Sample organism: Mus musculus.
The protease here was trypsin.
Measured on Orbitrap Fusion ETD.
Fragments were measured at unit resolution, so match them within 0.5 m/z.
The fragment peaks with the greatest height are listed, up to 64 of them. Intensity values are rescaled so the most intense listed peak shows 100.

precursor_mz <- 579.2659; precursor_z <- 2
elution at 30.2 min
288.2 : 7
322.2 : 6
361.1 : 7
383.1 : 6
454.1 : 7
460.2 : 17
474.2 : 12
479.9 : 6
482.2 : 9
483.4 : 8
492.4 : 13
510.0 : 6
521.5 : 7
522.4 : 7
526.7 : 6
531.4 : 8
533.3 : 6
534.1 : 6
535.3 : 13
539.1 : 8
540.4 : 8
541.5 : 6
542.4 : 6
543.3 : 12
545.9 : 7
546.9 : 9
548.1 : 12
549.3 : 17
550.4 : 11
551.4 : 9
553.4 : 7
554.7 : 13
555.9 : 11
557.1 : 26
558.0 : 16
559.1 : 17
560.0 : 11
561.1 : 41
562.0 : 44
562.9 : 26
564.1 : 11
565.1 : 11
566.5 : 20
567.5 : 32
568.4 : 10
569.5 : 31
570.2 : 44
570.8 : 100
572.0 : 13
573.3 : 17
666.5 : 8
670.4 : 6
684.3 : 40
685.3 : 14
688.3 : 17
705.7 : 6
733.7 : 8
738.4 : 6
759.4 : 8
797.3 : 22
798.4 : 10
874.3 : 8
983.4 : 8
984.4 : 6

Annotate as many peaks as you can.
322.2  y2
482.2  y3
684.3  y5
797.3  y6
492.4  y8(2+)
361.1  b4
474.2  b5
983.4  y8 or b9
570.2  precursor-18(2+)
685.3  y5+i
798.4  y6+i

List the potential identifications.
SSGELTTC(+57.02)FR, secure, 99%

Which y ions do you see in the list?
y2, y3, y5, y6 and y8.

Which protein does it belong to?
Collagen and calcium-binding EGF domain-containing protein 1 (Ccbe1, Q3MI99), residues 63 to 72.